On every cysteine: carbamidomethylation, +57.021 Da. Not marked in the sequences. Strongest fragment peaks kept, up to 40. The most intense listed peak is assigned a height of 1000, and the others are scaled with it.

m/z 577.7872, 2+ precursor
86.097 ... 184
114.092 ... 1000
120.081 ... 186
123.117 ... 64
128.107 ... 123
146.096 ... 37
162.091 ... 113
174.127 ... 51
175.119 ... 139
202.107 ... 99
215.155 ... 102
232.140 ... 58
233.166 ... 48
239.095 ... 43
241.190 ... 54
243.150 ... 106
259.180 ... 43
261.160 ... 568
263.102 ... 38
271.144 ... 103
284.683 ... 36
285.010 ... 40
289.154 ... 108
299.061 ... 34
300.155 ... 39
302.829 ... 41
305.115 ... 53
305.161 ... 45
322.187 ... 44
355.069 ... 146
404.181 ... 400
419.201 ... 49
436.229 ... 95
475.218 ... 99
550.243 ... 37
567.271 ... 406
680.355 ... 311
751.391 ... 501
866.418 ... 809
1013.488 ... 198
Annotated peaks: 86.097 (immonium L/I), 114.092 (a1), 120.081 (immonium F), 175.119 (y1), 261.160 (a2), 263.102 (internal FD), 271.144 (b2-H2O), 289.154 (b2), 300.155 (internal DAI), 305.161 (y2-NH3), 322.187 (y2), 404.181 (b3), 419.201 (y3-NH3), 436.229 (y3), 475.218 (b4), 550.243 (y4-NH3), 567.271 (y4), 680.355 (y5), 751.391 (y6), 866.418 (y7), 1013.488 (y8)
Ranking:
  [Acetyl]-VFDAIMNFR	0.90
PTMs: acetylation on the N-terminus
Theoretical neutral mass: 1153.5590 Da
Mass error: +0.7 ppm
Matched intensity: 81%
Cleavages seen: 8 of 8
Protein match: Elongation factor 2 (Eef2, P58252)
Location: 300-308
Species: Mus musculus
Order not fixed by the main ion series: none

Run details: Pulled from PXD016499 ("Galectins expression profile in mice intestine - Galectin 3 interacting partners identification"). The sample originates from Mus musculus. Recorded for this sample: strain: C57BL/6; material: jejunum enterocytes. Digestion protease: trypsin. Fragmentation was done with HCD.